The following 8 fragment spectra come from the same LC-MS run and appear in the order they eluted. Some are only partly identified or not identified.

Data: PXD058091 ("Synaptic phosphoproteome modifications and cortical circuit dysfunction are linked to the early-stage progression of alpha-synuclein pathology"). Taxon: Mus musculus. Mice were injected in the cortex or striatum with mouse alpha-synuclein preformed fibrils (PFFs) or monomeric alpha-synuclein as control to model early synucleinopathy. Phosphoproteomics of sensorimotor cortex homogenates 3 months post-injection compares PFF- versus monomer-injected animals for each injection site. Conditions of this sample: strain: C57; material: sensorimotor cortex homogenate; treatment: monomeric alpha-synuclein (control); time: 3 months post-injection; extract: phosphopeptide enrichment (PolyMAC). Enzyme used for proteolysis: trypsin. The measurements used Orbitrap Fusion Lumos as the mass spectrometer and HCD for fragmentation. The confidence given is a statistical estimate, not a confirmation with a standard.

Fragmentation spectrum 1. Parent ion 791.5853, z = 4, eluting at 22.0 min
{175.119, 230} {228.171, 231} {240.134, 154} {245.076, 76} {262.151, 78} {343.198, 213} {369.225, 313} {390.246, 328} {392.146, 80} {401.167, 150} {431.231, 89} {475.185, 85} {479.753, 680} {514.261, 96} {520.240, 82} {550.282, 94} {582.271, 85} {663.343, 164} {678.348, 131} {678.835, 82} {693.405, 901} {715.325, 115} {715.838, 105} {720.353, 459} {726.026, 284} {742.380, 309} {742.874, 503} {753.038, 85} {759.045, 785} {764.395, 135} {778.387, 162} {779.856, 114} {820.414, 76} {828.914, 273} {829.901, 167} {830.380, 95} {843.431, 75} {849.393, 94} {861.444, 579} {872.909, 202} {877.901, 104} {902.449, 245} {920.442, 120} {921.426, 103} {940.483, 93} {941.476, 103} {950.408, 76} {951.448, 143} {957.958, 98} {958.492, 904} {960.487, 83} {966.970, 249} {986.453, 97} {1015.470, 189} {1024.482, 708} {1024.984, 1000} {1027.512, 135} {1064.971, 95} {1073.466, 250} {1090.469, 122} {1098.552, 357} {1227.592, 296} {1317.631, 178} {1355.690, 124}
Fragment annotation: y1 175.119, y6 720.353, y7 849.393, y8 986.453, y12^2 715.325, y13^2 779.856, y13^3 520.240, y15^2 872.909, y15^3 582.271, y18^2 1015.470
Assignment: S[+79.9663]AS[+79.9663]QERSLDEGVSVEGEKEHEPHSSHR
P(correct): 40%
Other candidates: S[+79.9663]ASQERS[+79.9663]LDEGVSVEGEKEHEPHSSHR [35%]; SAS[+79.9663]QERS[+79.9663]LDEGVSVEGEKEHEPHSSHR [15%]
The doubt is over which residue is modified.
Source protein: Voltage-dependent R-type calcium channel subunit alpha-1E (Cacna1e, Q61290); Organism: Mus musculus

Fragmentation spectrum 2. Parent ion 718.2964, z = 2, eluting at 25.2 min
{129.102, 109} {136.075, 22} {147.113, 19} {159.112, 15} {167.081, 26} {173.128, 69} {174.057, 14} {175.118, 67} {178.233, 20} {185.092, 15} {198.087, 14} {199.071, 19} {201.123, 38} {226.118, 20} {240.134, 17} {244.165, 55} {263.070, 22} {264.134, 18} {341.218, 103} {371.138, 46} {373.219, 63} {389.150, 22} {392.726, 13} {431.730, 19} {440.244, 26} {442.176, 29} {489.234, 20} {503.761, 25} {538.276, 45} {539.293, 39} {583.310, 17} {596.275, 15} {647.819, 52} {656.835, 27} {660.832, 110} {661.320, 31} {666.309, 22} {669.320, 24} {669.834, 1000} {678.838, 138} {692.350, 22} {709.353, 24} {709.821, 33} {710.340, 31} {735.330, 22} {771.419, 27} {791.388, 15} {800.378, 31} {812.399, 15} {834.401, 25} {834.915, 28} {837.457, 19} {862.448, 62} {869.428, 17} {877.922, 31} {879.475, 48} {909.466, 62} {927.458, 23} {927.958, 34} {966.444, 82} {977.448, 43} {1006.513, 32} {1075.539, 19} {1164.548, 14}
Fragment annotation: y1 147.113, y2 244.165, y3 341.218, y9 909.466, y10 1006.513, y10^2 503.761, b2 263.070, y1-H2O 129.102, y11-H3PO4 1075.539, y11-H3PO4^2 538.276, b2-CH4SO 199.071
Assignment: DM[+15.9949]S[+79.9663]PPEGDVAPPK
P(correct): 90%
Elemental formula: C57H91N14O25PS; Bond coverage: 6 of 12; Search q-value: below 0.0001; Source protein: Capping protein inhibiting regulator of actin like (Cracdl, E9Q3M9); Organism: Mus musculus; Stretches of unproven order: D1-M2, P5-A10

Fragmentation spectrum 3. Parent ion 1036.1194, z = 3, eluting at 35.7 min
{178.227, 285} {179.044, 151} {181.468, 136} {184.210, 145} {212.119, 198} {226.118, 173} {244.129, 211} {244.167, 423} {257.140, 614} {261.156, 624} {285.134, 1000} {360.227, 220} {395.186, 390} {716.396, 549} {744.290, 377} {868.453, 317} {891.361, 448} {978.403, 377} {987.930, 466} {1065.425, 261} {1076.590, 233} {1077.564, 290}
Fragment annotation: y2 261.156, y3 360.227, y7 716.396, b2 285.134, b6 744.290, b7 891.361, b8 978.403, b9 1065.425, y2-NH3 244.129, b3-H2O 395.186, a2 257.140
Assignment: HFQDSEFSSSQGEDENVAKTS[+79.9663]PTASVNK
P(correct): 65%
Other candidates: HFQDSEFSSSQGEDENVAKT[+79.9663]SPTASVNK [10%]; HFQDSEFSSS[+79.9663]QGEDENVAKTSPTASVNK [10%]
The doubt is over which residue is modified.
Source protein: Soluble lamin-associated protein of 75 kDa (Fam169a, Q5XG69); Organism: Mus musculus

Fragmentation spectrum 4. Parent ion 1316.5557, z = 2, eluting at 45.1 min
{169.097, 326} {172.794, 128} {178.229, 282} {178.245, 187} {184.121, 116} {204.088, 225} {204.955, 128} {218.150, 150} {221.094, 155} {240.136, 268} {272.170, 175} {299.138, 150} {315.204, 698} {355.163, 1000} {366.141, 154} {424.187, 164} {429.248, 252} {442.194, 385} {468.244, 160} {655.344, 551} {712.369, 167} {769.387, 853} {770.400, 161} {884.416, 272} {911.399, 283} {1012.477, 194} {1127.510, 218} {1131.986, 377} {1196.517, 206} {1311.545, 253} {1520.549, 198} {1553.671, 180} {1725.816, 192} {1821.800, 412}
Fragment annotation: y2 218.150, y3 315.204, y4 429.248, y6 655.344, y7 712.369, y8 769.387, y9 884.416, y10 1012.477, y11 1127.510, y12-H3PO4 1196.517, y13-H3PO4 1311.545, y14-H2O 1520.549, y15-H3PO4 1553.671, y18-H3PO4 1821.800, y18-H3PO4^2 911.399, y23-H3PO4^2 1131.986, int. PA 169.097, int. PAA 240.136, int. PAAD 355.163, int. PAADS 442.194
Assignment: SALPAADSPGNLEDS[+79.9663]DQDGGPENPAK
P(correct): 99%
Elemental formula: C104H163N30O48P; Bond coverage: 9 of 25; Source protein: Paraneoplastic antigen-like protein 8A (Pnma8a, Q80VM8); Organism: Mus musculus; Stretches of unproven order: S1-S15, P21-E22, A25-K26

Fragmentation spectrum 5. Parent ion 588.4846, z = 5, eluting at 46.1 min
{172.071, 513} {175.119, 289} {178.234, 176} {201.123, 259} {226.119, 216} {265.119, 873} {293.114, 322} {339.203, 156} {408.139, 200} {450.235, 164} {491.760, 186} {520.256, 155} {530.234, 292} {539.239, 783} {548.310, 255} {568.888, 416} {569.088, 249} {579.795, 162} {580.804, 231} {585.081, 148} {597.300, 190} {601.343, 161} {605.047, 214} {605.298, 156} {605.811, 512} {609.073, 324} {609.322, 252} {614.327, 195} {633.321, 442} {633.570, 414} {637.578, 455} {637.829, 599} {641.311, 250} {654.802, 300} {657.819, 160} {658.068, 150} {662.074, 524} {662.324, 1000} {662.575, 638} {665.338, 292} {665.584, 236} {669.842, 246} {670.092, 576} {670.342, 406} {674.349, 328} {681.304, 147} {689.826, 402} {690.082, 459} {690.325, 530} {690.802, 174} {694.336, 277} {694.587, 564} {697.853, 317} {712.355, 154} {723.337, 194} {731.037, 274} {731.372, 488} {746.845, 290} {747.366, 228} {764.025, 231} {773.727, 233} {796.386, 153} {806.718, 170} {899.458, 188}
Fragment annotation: y14-H3PO4^2 665.338, precursor-H3PO4^5 568.888, precursor-NH3^5 585.081, precursor-H3PO4^5 iso1 569.088
Assignment: APAPAAPAAAEPQAEAPAAAASSEQS[+79.9663]VAVKE
P(correct): 45%
Other candidates: APAPAAPAAAEPQAEAPAAAASS[+79.9663]EQSVAVKE [5%]
The doubt is over which residue is modified.

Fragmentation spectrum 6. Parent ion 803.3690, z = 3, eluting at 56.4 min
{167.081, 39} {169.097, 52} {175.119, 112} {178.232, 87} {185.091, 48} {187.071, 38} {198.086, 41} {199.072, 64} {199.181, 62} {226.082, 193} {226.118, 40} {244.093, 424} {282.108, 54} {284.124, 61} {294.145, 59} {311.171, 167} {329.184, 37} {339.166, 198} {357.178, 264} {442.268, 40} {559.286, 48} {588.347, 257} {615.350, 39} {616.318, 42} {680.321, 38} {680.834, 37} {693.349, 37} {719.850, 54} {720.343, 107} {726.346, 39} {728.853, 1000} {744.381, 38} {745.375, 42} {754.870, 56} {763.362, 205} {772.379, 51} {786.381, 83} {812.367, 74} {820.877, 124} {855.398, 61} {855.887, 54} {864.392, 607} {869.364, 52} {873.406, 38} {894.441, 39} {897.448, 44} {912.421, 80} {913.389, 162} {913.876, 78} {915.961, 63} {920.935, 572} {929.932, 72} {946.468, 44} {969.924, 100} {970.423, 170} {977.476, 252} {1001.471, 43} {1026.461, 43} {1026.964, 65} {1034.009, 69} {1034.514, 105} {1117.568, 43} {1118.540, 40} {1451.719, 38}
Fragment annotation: y1 175.119, y5 588.347, y8 946.468, y11^2 680.321, y12^2 728.853, y15^2 913.389, y16^2 969.924, y17^2 1026.461, b2 244.093, b3 357.178, y12-H2O^2 719.850, y12-NH3^2 720.343, y13-H3PO4^2 763.362, y14-H3PO4^2 820.877, y15-H3PO4^2 864.392, y16-H3PO4^2 920.935, y17-H3PO4^2 977.476, y18-H3PO4^2 1034.009, b2-H2O 226.082, b3-H2O 339.166, a3 329.184, int. DA 187.071, y16^2 iso1 970.423, y17^2 iso1 1026.964, y18-H3PO4^2 iso1 1034.514
Assignment: ENLLLSDS[+79.9663]PPC[+57.0215]RENDAIQTR
P(correct): 99%
Elemental formula: C95H159N30O39PS; Bond coverage: 9 of 19; Source protein: Rho-associated protein kinase 2 (Rock2, P70336); Organism: Mus musculus; Stretches of unproven order: E1-N2, S6-S8, P10-R12, E13-D15, A16-T19

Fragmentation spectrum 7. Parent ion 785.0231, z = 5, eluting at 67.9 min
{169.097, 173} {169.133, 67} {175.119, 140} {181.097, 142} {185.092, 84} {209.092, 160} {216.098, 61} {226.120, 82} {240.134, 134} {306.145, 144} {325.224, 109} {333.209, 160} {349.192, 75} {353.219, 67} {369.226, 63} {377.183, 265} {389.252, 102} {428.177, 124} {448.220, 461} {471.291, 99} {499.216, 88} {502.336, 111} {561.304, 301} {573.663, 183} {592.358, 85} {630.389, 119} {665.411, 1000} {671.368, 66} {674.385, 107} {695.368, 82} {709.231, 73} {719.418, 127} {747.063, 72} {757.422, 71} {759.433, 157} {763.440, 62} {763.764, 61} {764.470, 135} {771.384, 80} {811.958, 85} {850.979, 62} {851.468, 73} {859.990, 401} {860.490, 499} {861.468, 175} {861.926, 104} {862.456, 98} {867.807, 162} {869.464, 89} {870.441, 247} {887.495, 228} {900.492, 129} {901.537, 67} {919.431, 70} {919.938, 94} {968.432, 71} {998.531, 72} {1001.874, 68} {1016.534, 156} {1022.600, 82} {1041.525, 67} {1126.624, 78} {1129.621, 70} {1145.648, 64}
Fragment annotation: y1 175.119, y3 369.226, y6 665.411, y6^2 333.209, y8 901.537, y14^2 719.418, y17^2 859.990, y17^3 573.663, y23^3 763.440, b2 209.092, b3 306.145, b4 377.183, b5 448.220, b6 561.304, b7 674.385, y17-H2O^2 850.979, b12-H3PO4 1126.624, a2 181.097, int. PA 169.097, int. PS 185.092, int. SQ 216.098, int. PAA 240.134, int. PVK 325.224, int. PAAL 353.219, y17^2 iso1 860.490
Assignment: [-17.0265]-QPPAALIKPASS[+79.9663]PPSQSASPVKPPSPGTPALHVPAKPPR
P(correct): 50%
Other candidates: [-17.0265]-QPPAALIKPASSPPSQSAS[+79.9663]PVKPPSPGTPALHVPAKPPR [15%]; [-17.0265]-QPPAALIKPAS[+79.9663]SPPSQSASPVKPPSPGTPALHVPAKPPR [15%]
The doubt is over which residue is modified.

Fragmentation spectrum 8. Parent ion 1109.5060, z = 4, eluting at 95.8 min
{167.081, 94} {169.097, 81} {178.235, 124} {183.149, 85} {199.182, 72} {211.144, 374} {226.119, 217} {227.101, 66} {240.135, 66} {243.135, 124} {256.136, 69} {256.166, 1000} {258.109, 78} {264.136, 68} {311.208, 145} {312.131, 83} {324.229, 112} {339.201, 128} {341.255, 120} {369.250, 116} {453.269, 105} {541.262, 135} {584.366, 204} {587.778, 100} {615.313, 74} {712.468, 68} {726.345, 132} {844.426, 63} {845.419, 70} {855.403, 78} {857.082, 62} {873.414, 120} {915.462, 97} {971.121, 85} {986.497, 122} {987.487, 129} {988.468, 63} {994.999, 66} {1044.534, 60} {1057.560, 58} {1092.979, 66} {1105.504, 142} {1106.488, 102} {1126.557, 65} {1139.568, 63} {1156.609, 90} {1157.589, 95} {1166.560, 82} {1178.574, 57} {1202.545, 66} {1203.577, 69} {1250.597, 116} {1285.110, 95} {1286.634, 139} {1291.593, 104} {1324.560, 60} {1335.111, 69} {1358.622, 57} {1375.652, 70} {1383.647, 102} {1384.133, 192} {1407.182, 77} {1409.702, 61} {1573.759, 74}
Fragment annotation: y5 584.366, y6 712.468, y9 1057.560, y24^2 1384.133, b3 256.166, b4 369.250, y2-H2O 243.135, y21-H3PO4^2 1178.574, y24-H3PO4^2 1335.111, y25-H3PO4^2 1383.647, a4 341.255, int. PAG 226.119, int. EAG 258.109, int. LIP 324.229, int. IPAG 339.201, int. PLLE 453.269, int. PAGLSD 541.262
Assignment: AALIPAGLSDGQFYS[+79.9663]PPESEAGS[+79.9663]EEEAEEKQESEKPLLEL
P(correct): 10%
Other candidates: AALIPAGLSDGQFYS[+79.9663]PPESEAGSEEEAEEKQES[+79.9663]EKPLLEL [10%]; AALIPAGLS[+79.9663]DGQFYSPPESEAGS[+79.9663]EEEAEEKQESEKPLLEL [10%]; AALIPAGLS[+79.9663]DGQFYSPPESEAGSEEEAEEKQES[+79.9663]EKPLLEL [10%]
The doubt is over which residue is modified.